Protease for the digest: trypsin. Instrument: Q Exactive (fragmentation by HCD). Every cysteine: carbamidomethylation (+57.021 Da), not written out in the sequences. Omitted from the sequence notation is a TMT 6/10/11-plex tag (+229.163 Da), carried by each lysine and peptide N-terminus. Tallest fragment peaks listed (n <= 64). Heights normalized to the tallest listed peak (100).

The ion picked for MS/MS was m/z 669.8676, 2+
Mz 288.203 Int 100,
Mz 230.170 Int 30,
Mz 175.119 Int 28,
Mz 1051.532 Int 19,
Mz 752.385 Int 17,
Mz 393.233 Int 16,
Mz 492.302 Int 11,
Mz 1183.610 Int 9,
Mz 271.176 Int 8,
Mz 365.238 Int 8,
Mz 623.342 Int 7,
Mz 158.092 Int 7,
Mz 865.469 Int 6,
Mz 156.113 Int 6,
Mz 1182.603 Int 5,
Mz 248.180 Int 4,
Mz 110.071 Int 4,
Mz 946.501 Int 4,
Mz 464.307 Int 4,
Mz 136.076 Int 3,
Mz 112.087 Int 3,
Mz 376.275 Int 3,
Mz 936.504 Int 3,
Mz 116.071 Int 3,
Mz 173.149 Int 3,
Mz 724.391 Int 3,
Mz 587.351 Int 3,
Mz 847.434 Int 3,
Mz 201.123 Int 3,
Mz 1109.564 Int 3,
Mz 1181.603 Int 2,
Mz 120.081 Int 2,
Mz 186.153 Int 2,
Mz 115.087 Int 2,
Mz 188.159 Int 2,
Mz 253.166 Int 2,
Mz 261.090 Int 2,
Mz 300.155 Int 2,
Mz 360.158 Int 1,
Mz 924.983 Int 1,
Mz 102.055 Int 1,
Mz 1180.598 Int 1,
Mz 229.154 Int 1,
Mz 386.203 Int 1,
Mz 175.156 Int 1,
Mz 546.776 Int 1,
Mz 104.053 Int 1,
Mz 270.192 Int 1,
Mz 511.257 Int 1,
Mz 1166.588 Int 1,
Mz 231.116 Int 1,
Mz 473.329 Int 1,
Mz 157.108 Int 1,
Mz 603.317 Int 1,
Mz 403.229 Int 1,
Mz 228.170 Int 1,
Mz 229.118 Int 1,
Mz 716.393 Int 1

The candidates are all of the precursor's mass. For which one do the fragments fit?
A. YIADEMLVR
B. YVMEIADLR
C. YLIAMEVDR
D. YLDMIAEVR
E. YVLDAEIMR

Option B, YVMEIADLR.

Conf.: near certain, 99%
Explained peaks: 102.055 -> imm E, 104.053 -> imm M, 112.087 -> imm R-NH3, 136.076 -> imm Y, 157.108 -> y1-H2O, 158.092 -> y1-NH3, 175.119 -> y1, 201.123 -> int DL-CO, 229.118 -> int DL, 230.170 -> whole tag, 231.116 -> int VM, 261.090 -> int ME, 270.192 -> y2-H2O, 271.176 -> y2-NH3, 288.203 -> y2, 300.155 -> int IAD, 360.158 -> int VME, 365.238 -> a1, 386.203 -> y3-NH3, 393.233 -> b1, 403.229 -> y3, 464.307 -> a2, 492.302 -> b2, 587.351 -> y5, 623.342 -> b3, 716.393 -> y6, 724.391 -> a4, 752.385 -> b4, 847.434 -> y7, 865.469 -> b5, 936.504 -> b6, 946.501 -> y8, 1051.532 -> b7